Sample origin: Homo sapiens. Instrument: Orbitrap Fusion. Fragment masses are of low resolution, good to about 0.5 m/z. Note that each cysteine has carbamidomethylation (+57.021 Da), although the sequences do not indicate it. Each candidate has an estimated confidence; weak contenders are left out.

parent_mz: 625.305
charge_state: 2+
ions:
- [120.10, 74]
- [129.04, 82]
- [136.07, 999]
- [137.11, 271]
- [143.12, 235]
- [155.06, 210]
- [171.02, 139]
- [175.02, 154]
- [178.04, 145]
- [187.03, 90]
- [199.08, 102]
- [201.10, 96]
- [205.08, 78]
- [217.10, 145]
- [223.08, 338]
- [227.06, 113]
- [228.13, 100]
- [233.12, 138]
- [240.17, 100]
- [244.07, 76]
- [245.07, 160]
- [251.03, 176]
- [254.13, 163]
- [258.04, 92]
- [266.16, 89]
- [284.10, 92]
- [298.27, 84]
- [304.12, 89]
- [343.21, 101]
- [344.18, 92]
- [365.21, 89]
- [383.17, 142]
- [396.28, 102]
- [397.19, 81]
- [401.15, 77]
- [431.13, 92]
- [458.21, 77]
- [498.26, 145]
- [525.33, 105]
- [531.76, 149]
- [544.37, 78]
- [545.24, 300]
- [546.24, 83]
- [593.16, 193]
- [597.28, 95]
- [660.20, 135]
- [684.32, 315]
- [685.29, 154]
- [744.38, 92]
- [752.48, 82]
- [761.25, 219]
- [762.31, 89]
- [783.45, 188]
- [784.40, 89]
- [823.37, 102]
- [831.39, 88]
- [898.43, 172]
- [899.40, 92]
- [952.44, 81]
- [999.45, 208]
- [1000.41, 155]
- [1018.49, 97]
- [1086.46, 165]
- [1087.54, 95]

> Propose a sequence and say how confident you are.
YSTDVSVDEVK(+8.01)
Reliability: confident, 99%

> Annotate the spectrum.
155.06 -> y_1, 223.08 -> a_2, 233.12 -> b_2-H2O, 251.03 -> b_2, 254.13 -> y_2, 365.21 -> y_3-H2O, 383.17 -> y_3, 498.26 -> y_4, 597.28 -> y_5, 684.32 -> y_6, 685.29 -> y_6 iso1, 783.45 -> y_7, 784.40 -> y_7 iso1, 898.43 -> y_8, 899.40 -> y_8 iso1, 999.45 -> y_9, 1000.41 -> y_9 iso1, 1086.46 -> y_10, 1087.54 -> y_10 iso1

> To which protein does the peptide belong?
Glutamate dehydrogenase 2, mitochondrial (GLUD2, P49448), residues 152 to 162; number of other genes with the same peptide: 1.

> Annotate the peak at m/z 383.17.
m/z 383.17 = y_3; the last 3 residues (EVK), charge 1+.